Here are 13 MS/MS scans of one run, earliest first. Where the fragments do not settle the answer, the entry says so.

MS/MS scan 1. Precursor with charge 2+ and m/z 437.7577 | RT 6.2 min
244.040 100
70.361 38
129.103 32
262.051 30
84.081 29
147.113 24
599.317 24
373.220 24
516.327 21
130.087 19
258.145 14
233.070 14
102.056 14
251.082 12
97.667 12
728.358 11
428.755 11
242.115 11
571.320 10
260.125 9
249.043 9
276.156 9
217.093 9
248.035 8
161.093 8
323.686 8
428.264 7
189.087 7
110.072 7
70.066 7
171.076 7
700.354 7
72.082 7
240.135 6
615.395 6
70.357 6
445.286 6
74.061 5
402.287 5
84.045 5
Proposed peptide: TSAVAAARK - probable
Modified residues: none
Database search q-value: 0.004
What each peak is: 72.082 imm. V | 74.061 a1 | 84.081 imm. K-NH3 | 129.103 y1-H2O | 130.087 y1-NH3 | 147.113 y1 | 161.093 a2 | 171.076 b2-H2O | 189.087 b2 | 240.135 internal SAV-H2O | 242.115 b3-H2O | 258.145 internal SAV | 260.125 b3 | 428.264 y4-NH3 | 428.755 precursor-H2O^2 | 445.286 y4 | 516.327 y5 | 615.395 y6

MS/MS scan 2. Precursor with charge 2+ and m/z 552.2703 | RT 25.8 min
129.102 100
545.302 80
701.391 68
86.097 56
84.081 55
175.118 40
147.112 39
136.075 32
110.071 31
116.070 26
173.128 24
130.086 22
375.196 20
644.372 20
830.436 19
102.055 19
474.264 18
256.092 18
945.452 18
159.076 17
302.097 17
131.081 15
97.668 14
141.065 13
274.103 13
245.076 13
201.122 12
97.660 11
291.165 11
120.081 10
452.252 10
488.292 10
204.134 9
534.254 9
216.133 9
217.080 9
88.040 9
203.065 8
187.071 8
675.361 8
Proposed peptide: ASDEGVAVAER - confident
Modified residues: none
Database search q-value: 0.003
What each peak is: 88.040 imm. D | 102.055 imm. E | 131.081 a2 | 141.065 b2-H2O | 159.076 b2 | 175.118 y1 | 256.092 b3-H2O | 274.103 b3 | 302.097 internal DEG | 375.196 y3 | 474.264 y4 | 545.302 y5 | 644.372 y6 | 701.391 y7 | 830.436 y8 | 945.452 y9

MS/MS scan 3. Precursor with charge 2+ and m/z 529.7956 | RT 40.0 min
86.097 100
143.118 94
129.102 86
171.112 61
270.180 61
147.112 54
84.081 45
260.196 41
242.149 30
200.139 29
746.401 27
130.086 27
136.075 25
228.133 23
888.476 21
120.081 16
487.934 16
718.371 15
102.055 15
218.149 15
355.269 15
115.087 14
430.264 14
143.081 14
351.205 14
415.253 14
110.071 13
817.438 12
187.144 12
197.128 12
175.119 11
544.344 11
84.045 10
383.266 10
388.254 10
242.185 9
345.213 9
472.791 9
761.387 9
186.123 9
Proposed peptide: GIAASDGVAVAK - probable
Modified residues: none
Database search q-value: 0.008
What each peak is: 84.081 imm. K-NH3 | 86.097 imm. L/I | 115.087 internal AA-CO | 129.102 y1-H2O | 130.086 y1-NH3 | 143.081 internal AA | 143.118 a2 | 147.112 y1 | 171.112 b2 | 200.139 y2-H2O | 218.149 y2 | 228.133 internal GVA | 242.149 b3 | 270.180 internal VAV | 388.254 y4 | 544.344 y6 | 746.401 y8 | 817.438 y9 | 888.476 y10

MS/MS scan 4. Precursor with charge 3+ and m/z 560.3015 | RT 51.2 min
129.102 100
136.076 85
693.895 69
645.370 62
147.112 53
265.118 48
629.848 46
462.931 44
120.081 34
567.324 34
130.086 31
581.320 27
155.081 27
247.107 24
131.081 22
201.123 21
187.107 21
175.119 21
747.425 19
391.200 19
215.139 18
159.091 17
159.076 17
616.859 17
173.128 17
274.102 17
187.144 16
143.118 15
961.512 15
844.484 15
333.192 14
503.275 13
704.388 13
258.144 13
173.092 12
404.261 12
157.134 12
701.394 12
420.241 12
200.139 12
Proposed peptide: no confident match

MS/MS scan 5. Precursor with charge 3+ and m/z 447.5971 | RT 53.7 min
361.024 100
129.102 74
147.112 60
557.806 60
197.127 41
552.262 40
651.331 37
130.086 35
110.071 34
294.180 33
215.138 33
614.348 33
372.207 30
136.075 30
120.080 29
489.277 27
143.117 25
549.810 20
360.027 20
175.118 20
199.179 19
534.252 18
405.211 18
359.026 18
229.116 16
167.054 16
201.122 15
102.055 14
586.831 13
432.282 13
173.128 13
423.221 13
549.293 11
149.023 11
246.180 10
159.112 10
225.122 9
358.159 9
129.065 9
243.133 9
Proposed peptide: ILHLRAVEYAR - likely
What each peak is: 102.055 imm. E | 110.071 imm. H | 136.075 imm. Y | 175.118 y1 | 199.179 a2 | 372.207 y9^3 | 489.277 y8^2 | 549.293 y9-NH3^2 | 557.806 y9^2 | 614.348 y10^2

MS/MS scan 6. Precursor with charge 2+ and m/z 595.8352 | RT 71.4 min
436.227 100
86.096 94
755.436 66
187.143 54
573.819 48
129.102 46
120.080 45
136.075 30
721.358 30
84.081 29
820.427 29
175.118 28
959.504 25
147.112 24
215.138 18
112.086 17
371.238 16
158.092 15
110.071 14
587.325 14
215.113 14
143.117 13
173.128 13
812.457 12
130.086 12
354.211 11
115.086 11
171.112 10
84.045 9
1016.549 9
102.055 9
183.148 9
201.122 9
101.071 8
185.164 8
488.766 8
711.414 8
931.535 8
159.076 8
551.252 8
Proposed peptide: none found

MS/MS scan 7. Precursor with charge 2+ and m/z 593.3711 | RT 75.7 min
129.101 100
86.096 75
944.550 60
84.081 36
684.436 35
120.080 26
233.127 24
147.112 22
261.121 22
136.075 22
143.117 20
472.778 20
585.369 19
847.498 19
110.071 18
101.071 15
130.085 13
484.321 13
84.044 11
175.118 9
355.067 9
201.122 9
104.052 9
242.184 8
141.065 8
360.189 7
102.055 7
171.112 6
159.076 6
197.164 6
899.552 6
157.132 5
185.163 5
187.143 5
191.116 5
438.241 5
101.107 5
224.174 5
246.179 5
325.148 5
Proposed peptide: KLPYVTPLVR - confident
Modified residues: none
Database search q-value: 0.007
What each peak is: 84.081 imm. K-NH3 | 86.096 imm. L/I | 101.107 a1 | 136.075 imm. Y | 175.118 y1 | 201.122 internal VT | 224.174 b2-H2O | 233.127 internal PY-CO | 242.184 b2 | 261.121 internal PY | 360.189 internal PYV | 472.778 y8^2 | 484.321 y4 | 585.369 y5 | 684.436 y6 | 847.498 y7 | 944.550 y8

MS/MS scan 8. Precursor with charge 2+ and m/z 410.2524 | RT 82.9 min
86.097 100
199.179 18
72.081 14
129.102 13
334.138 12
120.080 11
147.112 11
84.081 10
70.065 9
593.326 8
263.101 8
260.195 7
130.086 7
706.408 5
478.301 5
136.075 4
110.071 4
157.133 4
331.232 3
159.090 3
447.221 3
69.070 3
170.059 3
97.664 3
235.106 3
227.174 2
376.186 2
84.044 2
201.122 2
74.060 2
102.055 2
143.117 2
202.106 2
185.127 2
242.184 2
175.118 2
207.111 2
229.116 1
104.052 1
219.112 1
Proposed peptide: IIDFALK - probable
Modified residues: none
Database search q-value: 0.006
What each peak is: 84.081 imm. K-NH3 | 86.097 imm. L/I | 120.080 imm. F | 129.102 y1-H2O | 130.086 y1-NH3 | 147.112 y1 | 157.133 internal AL-CO | 185.127 internal AL | 199.179 a2 | 201.122 internal ID-CO | 219.112 internal FA | 227.174 b2 | 229.116 internal ID | 235.106 internal DF-CO | 242.184 y2-H2O | 260.195 y2 | 263.101 internal DF | 331.232 y3 | 334.138 internal DFA | 376.186 internal IDF | 447.221 internal IDFA | 478.301 y4 | 593.326 y5 | 706.408 y6

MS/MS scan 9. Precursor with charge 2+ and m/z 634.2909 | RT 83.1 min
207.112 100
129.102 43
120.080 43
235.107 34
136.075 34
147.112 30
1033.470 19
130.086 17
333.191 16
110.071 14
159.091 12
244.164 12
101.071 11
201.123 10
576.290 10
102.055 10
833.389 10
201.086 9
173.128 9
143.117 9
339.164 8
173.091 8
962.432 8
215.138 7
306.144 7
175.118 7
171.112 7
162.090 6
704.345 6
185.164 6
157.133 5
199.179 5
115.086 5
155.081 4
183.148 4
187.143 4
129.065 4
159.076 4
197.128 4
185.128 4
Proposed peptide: no confident match

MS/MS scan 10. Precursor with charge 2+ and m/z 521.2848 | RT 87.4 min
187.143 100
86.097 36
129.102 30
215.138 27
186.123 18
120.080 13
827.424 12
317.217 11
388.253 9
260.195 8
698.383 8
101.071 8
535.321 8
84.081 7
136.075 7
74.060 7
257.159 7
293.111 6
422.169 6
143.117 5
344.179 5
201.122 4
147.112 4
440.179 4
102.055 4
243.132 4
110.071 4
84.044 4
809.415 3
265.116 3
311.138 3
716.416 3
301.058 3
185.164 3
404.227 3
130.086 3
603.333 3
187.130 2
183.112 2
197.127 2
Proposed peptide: TLEYFAGKI - confident
Modified residues: none
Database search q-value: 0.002
What each peak is: 74.060 a1 | 84.044 imm. E-H2O | 84.081 imm. K-NH3 | 86.097 imm. L/I | 102.055 imm. E | 120.080 imm. F | 136.075 imm. Y | 186.123 internal GK | 187.143 a2 | 197.127 b2-H2O | 215.138 b2 | 243.132 internal LE | 257.159 internal AGK | 260.195 y2 | 265.116 internal EY-CO | 293.111 internal EY | 311.138 internal YF | 317.217 y3 | 344.179 b3 | 388.253 y4 | 404.227 internal FAGK | 422.169 internal EYF-H2O | 440.179 internal EYF | 535.321 y5 | 698.383 y6 | 809.415 y7-H2O | 827.424 y7

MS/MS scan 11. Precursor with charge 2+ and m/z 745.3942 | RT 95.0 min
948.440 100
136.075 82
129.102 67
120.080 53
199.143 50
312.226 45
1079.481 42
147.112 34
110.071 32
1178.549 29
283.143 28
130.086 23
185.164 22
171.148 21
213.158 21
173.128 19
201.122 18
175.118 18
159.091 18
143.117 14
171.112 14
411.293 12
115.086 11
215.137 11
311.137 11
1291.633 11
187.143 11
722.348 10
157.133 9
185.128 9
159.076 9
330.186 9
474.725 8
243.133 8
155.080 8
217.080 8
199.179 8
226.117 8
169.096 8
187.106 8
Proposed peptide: VVIVMPETMSVER - probable
Modified residues: none
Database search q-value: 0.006
What each peak is: 171.148 a2 | 175.118 y1 | 199.143 b2 | 312.226 b3 | 411.293 b4 | 474.725 y8^2 | 722.348 y6 | 948.440 y8 | 1079.481 y9 | 1178.549 y10 | 1291.633 y11

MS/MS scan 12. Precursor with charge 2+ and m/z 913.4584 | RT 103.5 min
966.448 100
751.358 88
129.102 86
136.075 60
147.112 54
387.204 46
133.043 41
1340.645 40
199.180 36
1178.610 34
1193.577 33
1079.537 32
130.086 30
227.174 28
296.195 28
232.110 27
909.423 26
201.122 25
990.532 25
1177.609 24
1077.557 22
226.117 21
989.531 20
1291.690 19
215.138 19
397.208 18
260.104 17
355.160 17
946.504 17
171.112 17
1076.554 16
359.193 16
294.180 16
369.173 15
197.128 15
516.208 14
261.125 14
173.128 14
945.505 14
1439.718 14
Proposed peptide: no reliable match

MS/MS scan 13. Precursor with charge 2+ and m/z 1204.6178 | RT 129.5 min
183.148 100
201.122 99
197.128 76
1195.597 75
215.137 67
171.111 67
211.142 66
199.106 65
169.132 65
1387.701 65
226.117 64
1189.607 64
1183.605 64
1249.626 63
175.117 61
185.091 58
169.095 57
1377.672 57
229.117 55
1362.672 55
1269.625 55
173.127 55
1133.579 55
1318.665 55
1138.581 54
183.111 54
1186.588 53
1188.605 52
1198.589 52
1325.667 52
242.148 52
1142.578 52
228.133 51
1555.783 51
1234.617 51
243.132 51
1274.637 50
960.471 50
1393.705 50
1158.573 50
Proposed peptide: unassigned

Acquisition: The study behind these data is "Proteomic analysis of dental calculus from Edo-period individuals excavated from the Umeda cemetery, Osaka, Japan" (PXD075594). Palaeoproteomic analysis of dental calculus from premodern commoners buried in an urban cemetery, used to identify dietary proteins and assess the accessibility of food items. Calculus from each individual was extracted separately, and EDTA and pellet fractions were analysed by LC-MS/MS alongside bone collagen stable isotope analysis. Sample conditions: organism: Homo sapiens; material: dental calculus (archaeological). Protease for the digest: trypsin. Precursors were fragmented using HCD; instrument: Q Exactive Plus.